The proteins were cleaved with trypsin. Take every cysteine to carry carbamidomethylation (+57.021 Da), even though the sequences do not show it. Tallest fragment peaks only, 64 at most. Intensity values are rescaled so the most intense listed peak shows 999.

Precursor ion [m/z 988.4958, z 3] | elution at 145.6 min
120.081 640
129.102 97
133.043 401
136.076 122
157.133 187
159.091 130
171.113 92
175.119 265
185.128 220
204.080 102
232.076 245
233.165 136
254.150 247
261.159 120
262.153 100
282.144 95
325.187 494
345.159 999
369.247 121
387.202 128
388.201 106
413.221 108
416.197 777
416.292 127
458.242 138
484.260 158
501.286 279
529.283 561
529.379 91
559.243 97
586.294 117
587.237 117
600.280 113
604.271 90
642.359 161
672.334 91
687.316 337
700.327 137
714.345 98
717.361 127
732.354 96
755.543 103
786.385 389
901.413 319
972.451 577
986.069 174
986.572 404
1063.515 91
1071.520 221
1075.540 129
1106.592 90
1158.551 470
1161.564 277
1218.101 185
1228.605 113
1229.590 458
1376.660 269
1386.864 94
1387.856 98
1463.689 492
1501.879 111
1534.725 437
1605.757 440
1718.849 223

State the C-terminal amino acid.
That is arginine (R).

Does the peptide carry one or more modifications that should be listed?
Modifications to report: none.

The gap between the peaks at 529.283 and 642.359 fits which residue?
Measured gap 113.076 versus residue mass 113.084: a match to leucine or isoleucine (L/I).

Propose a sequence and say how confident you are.
ALCALLGDFNGLLAASFASVADVSSNHSR (confidence 0.99)

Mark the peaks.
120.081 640 imm(F)
129.102 97 ?
133.043 401 imm(C(cam))
136.076 122 ?
157.133 187 a2
159.091 130 ?
171.113 92 int LG
175.119 265 y1
185.128 220 b2
204.080 102 int CA-CO
232.076 245 int CA
233.165 136 ?
254.150 247 ?
261.159 120 ?
262.153 100 y2
282.144 95 ?
325.187 494 ?
345.159 999 b3
369.247 121 int LLAA
387.202 128 ?
388.201 106 a4
413.221 108 ?
416.197 777 b4
416.292 127 ?
458.242 138 int LCAL
484.260 158 ?
501.286 279 a5
529.283 561 b5
529.379 91 ?
559.243 97 ?
586.294 117 ?
587.237 117 ?
600.280 113 y5
604.271 90 ?
642.359 161 b6
672.334 91 ?
687.316 337 y6
700.327 137 ?
714.345 98 ?
717.361 127 ?
732.354 96 y14++
755.543 103 ?
786.385 389 y7
901.413 319 y8
972.451 577 y9
986.069 174 ?
986.572 404 ?
1063.515 91 ?
1071.520 221 y10
1075.540 129 ?
1106.592 90 ?
1158.551 470 y11
1161.564 277 y23++
1218.101 185 y24++
1228.605 113 b12-NH3
1229.590 458 y12
1376.660 269 y13
1386.864 94 ?
1387.856 98 ?
1463.689 492 y14
1501.879 111 ?
1534.725 437 y15
1605.757 440 y16
1718.849 223 y17

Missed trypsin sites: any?
No.

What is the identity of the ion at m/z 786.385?
The peak at m/z 786.385 is y7: the last 7 residues (VSSNHSR), charge 1+.